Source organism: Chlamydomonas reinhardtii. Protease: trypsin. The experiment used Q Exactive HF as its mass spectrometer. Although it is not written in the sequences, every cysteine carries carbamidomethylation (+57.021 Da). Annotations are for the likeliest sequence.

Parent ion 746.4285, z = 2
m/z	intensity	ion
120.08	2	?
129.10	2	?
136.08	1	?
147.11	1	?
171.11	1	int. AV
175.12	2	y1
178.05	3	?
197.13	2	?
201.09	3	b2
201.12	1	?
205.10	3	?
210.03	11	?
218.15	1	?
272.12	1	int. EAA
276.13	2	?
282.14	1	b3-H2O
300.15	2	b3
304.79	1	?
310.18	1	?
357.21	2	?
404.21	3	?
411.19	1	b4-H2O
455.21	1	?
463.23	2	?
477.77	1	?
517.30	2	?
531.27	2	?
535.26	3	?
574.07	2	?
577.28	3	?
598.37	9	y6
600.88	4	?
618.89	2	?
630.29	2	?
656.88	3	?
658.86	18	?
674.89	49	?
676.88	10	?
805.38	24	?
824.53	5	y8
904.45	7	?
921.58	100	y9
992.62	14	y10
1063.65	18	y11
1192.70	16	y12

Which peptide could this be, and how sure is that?
EAVEAAPLLPAAALR
Reliability: 99%

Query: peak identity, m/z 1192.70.
m/z 1192.70 represents y12, namely the last 12 residues (EAAPLLPAAALR), charge 1+.

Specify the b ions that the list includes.
b2 and b3.